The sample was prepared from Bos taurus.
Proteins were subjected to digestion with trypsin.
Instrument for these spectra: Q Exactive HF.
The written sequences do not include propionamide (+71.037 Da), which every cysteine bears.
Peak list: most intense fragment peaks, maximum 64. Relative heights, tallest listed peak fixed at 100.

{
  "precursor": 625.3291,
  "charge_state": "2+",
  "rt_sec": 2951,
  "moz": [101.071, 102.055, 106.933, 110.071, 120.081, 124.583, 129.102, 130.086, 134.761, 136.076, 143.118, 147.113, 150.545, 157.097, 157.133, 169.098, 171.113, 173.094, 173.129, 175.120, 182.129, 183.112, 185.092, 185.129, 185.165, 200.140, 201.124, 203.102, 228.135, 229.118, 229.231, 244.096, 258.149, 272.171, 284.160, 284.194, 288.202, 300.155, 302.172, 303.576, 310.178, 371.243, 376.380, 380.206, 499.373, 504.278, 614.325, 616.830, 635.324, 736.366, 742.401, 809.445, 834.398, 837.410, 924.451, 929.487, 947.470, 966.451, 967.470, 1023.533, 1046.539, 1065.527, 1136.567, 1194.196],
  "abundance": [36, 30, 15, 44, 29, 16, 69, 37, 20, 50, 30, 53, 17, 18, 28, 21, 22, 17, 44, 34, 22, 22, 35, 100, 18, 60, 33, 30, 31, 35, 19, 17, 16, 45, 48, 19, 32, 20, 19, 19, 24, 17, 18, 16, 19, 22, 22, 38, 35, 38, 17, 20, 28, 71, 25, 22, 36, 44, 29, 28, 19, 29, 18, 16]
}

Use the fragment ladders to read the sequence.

Precursor (2+) at m/z 625.3291: neutral mass 1248.644 Da.

With water plus a proton (19.018) as the starting point, the y ladder from the C-terminus reads:
y1 175.120: +156.102 = R
y2 288.202: +113.082 = L/I
y4 504.278: +216.076 = tentatively D + T, or E + S, order unknown
y5 635.324: +131.046 = M
y6 736.366: +101.042 = T
y7 837.410: +101.044 = T
y8 966.451: +129.041 = E
y9 1065.527: +99.076 = V
y10 1136.567: +71.040 = A
From the end of the y ladder to the whole peptide (MH+): 113.08 = L/I

Take a proton (1.007) as the start and read the b series from the N-terminus:
b2 185.129: +184.122 = tentatively A + L/I, order unknown
b3 284.194: +99.065 = V

From these steps alone: LAVETTM[216.076]LR. Read L as L or I.

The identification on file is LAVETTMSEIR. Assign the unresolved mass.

- SE: calculated 216.075, observed 216.076
Whole peptide: calculated 1248.638 Da, measured 1248.644.

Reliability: confident, 99%
Peak identities: {"175.120": "y1", "288.202": "y2", "504.278": "y4", "635.324": "y5", "736.366": "y6", "837.410": "y7", "966.451": "y8", "1065.527": "y9", "1136.567": "y10", "185.129": "b2", "284.194": "b3", "157.133": "a2", "300.155": "AVE internal", "102.055": "Imm-E"}